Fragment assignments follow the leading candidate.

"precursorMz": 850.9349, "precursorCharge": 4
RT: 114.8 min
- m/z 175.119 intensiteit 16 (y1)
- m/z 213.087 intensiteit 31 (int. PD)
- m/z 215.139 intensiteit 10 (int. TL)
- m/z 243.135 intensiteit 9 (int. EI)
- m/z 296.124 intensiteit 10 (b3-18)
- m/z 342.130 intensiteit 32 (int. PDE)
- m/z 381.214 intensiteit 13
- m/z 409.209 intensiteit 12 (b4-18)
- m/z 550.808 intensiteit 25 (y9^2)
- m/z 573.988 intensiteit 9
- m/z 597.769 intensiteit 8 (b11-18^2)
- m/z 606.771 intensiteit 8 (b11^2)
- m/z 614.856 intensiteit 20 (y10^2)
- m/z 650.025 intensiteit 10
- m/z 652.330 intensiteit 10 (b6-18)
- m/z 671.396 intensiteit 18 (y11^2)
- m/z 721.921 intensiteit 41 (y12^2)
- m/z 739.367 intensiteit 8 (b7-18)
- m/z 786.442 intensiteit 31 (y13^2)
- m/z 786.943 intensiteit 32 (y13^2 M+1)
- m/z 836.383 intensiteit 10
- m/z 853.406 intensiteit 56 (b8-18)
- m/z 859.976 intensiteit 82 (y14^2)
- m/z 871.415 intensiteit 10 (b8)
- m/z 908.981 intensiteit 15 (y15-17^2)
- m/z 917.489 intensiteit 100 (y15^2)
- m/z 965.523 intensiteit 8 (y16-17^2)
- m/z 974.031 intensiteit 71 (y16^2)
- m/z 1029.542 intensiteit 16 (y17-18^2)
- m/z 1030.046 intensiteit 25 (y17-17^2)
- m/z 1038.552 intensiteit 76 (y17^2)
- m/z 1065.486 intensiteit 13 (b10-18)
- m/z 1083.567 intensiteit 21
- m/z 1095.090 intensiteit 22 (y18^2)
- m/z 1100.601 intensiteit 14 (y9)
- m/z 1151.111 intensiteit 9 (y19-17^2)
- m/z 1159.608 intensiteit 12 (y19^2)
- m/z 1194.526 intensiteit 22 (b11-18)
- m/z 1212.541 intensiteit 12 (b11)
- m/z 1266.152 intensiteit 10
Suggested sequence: EPSLKN[Deamidated]SNPDEIEIDFETLKPSTLRELER, probability 0.55 or EPSLKNSN[Deamidated]PDEIEIDFETLKPSTLRELER, probability 0.30
Positional isomers that this scan does not fully resolve.
From protein: Bromodomain-containing protein 4 (BRD4, O60885) | Protein positions: 641-669 | Species: Homo sapiens | Neutral mass: 3399.710 Da

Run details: organism=Homo sapiens. Experimental condition: strain: HEK293T; material: Myc-BRD4 immunoprecipitate gel band; genotype: overexpression of Myc-BRD4. Proteolysis: trypsin. Note that the data were acquired on Orbitrap Fusion Lumos with HCD fragmentation.